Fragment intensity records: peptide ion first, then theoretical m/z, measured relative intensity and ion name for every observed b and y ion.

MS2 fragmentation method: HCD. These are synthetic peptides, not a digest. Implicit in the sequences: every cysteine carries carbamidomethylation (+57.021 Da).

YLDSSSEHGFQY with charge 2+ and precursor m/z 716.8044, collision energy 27
182.081 : 110 <y1+>, 277.155 : 390 <b2+>, 310.140 : 60 <y2+>, 392.182 : 170 <b3+>, 479.214 : 40 <b4+>,
521.217 : 10 <y9++>, 562.238 : 10 <b10++>, 566.246 : 10 <b5+>, 626.267 : 80 <b11++>, 635.273 : 20 <y11++>,
651.289 : 100 <y5+>, 780.331 : 20 <y6+>, 867.363 : 100 <y7+>, 919.379 : 30 <b8+>, 954.395 : 140 <y8+>,
976.401 : 120 <b9+>, 1041.427 : 260 <y9+>, 1123.469 : 170 <b10+>, 1156.454 : 999 <y10+>, 1251.528 : 100 <b11+>,
1269.538 : 140 <y11+>

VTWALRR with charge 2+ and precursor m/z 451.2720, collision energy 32
175.119 : 819 <y1+>, 201.123 : 300 <b2+>, 258.174 : 40 <y4++>, 331.220 : 50 <y2+>, 351.214 : 729 <y5++>,
387.203 : 40 <b3+>, 401.738 : 999 <y6++>, 444.304 : 130 <y3+>, 458.240 : 50 <b4+>, 515.341 : 270 <y4+>,
571.324 : 20 <b5+>, 701.421 : 350 <y5+>, 727.425 : 250 <b6+>, 802.468 : 120 <y6+>

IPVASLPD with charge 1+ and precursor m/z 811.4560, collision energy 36
211.144 : 840 <b2+>, 231.098 : 999 <y2+>, 310.213 : 391 <b3+>, 344.182 : 87 <y3+>, 381.250 : 463 <b4+>,
468.282 : 637 <b5+>, 581.366 : 43 <b6+>

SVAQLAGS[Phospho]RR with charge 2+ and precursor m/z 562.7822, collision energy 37
175.119 : 779 <y1+>, 187.108 : 999 <b2+>, 258.145 : 300 <b3+>, 331.220 : 90 <y2+>, 386.203 : 250 <b4+>,
499.287 : 340 <b5+>, 626.277 : 90 <y5+>, 739.361 : 80 <y6+>

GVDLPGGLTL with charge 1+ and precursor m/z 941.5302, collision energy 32
157.097 : 50 <b2+>, 233.150 : 50 <y2+>, 272.124 : 390 <b3+>, 385.208 : 30 <b4+>, 460.277 : 10 <y5+>,
482.261 : 30 <b5+>, 557.329 : 999 <y6+>, 596.304 : 100 <b7+>, 670.413 : 50 <y7+>, 709.388 : 40 <b8+>,
810.436 : 20 <b9+>